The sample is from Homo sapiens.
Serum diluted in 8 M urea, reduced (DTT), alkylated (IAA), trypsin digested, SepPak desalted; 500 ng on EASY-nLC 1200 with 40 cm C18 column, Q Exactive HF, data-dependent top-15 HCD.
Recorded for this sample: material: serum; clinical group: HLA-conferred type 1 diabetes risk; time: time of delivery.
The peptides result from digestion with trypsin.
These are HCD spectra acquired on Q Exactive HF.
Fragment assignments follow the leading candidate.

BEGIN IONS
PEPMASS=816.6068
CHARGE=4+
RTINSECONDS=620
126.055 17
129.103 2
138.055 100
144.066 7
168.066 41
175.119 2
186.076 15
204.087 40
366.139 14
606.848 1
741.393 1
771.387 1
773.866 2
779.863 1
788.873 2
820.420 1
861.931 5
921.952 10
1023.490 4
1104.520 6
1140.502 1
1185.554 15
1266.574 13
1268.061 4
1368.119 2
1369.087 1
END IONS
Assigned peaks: 175.119 -> y1; 771.387 -> y6; 741.393 -> b6; 1140.502 -> y9-NH3; 138.055 -> ox HexNAc fragment; 144.066 -> ox HexNAc fragment; 168.066 -> ox HexNAc-2H2O; 186.076 -> ox HexNAc-H2O; 204.087 -> ox HexNAc; 366.139 -> ox HexHexNAc; 820.420 -> Y0²⁺; 921.952 -> Y1²⁺; 1023.490 -> Y2²⁺; 1104.520 -> Y3²⁺; 1185.554 -> Y4²⁺; 1266.574 -> Y5²⁺
Call: TKPREEQFN[Glycan:HexNAc4Hex5]STFR picked at isotope +1, probability 0.90
PTMs: an N-glycan of composition HexNAc4Hex5 on N9
Chemical formula: C133H212N26O68
Calculated monoisotopic mass: 3261.3930 Da
Backbone bonds with an ion: 3 of 12
Source protein: Immunoglobulin heavy constant gamma 2 (IGHG2, P01859)
Residues: 168-180
Organism: Homo sapiens
Precursor neutral mass: 3262.398 Da (M+1 peak)
Residues whose order the peaks leave open: T1-E6, F8-F12